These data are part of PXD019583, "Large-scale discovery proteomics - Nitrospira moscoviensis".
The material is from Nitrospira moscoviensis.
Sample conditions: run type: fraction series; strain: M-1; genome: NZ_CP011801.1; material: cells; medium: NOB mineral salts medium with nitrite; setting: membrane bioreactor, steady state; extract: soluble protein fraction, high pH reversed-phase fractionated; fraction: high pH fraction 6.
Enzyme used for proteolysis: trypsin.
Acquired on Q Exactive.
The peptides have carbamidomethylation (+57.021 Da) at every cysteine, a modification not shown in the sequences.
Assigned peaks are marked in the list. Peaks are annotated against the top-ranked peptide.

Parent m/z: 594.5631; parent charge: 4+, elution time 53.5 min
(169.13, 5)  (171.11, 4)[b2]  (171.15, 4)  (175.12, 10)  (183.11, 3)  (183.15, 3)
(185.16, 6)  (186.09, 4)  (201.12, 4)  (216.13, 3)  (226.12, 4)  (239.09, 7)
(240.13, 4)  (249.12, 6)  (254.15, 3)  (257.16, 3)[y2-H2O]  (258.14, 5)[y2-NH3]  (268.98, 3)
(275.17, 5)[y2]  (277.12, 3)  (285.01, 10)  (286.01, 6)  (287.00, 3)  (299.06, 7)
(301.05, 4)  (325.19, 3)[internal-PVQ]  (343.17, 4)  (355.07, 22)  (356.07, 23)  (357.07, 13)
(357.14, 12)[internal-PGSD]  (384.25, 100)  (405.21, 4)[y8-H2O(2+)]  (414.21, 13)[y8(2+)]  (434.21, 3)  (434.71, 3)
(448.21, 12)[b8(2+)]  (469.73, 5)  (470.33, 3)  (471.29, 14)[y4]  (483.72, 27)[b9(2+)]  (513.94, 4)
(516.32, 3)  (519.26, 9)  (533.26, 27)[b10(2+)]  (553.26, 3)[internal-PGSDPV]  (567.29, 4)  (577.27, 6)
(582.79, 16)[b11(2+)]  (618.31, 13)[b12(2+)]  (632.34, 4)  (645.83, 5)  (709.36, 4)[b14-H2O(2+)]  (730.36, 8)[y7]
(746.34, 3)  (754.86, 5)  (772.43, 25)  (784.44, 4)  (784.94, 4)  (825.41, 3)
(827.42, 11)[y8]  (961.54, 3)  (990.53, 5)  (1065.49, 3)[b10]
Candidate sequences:
1. VAYHETGHAVVALSLPGSDPVQK | fairly high, 90%
Modifications: none | Formula: C106H167N29O33 | Matched intensity: 34% | Bond coverage: 10 of 22 | Organism: Nitrospira moscoviensis | Precursor neutral mass: 2374.223 Da | Order not shown by the fragments: V1-A2, Y3-H8, L13-L15, G17-D19, P20-V21, Q22-K23